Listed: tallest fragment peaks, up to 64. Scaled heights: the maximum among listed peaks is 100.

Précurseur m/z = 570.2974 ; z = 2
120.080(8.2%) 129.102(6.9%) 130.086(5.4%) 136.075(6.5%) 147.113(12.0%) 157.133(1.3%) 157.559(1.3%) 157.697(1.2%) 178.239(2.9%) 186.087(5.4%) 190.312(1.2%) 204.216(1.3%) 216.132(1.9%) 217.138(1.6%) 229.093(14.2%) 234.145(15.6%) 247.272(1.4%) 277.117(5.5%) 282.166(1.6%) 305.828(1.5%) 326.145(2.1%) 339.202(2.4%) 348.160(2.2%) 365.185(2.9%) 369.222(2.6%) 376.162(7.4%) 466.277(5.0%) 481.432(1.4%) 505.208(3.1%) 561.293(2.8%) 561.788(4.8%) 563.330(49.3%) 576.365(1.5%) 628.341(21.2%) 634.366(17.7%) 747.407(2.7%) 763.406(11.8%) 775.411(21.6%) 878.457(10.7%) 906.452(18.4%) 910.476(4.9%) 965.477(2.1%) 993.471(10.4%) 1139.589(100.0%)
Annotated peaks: y1 +K (147.113) | y2 +S (234.145) | y3 +M (365.185) | b6 (628.341) | b7 +F (775.411) | b8 +M (906.452) | y1-H2O (129.102) | y1-NH3 (130.086) | y2-H2O (216.132) | y3-NH3 (348.160) | y9-H2O (965.477) | a8 (878.457) | prec-H2O 2+ (561.293) | prec-NH3 2+ (561.788) | prec (1139.589) | immonium F (120.080)
Hits:
1) RAAISEFMSK 90%
Formula: C49H82N14O15S | Precursor mass error: -0.2 ppm | Cleavages seen: 4 of 9 | Protein: Atlastin-like isoform X1 (LOC113501762, A0A7E5WDP5) | Protein's organism: Trichoplusia ni | Residues the ladder does not order: R1-E6

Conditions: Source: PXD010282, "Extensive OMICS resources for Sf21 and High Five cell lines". Species in the dataset: Spodoptera frugiperda and Trichoplusia ni. Sample conditions: strain: High Five; material: cells; extract: tryptic peptides, high pH reversed-phase prefractionated; method: MaxQuant Andromeda peak list, HCD FTMS. The sample was digested using trypsin. Charge deconvolution was applied to those fragments whose charge was readable.